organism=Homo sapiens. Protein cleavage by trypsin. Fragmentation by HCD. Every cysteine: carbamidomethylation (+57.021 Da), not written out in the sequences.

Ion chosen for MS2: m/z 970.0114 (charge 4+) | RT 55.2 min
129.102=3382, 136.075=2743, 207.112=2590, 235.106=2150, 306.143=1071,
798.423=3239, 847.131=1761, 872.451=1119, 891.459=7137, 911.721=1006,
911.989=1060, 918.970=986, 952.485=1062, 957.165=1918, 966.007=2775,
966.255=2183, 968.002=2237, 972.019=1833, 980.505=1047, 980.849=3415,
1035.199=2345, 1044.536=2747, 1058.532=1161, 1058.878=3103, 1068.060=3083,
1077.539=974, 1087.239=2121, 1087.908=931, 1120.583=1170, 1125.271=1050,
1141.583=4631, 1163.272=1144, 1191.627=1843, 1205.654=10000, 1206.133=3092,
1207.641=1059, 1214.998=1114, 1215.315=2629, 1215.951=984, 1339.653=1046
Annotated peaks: y11 = 1205.654 | y18^2 = 968.002 | y20^2 = 1068.060 | y21^2 = 1141.583 | y33^3 = 1214.998 | b2 = 235.106 | b3 = 306.143 | b10 = 1077.539 | b12 = 1339.653 | b14^2 = 798.423 | b17^2 = 972.019 | b24^3 = 891.459 | b27^3 = 980.505 | b29^3 = 1058.532 | y1-18 = 129.102 | a2 = 207.112 | Y immonium = 136.075
Candidate sequences:
  AYAEALKENSYVKKFSIVGTRSNDPVAYALAEMLK (prob. 0.90)
Elemental formula: C175H278N44O53S; Precursor mass error: +0.9 ppm; Protein match: Tropomodulin-1 (TMOD1, P28289); Residues: 215-249; Precursor neutral mass: 3876.016 Da; Order taken from the database: A1-Y2, E4-S10, Y11-V12, S16-I17, V18-D24, P25-A27, Y28-A29, L30-K35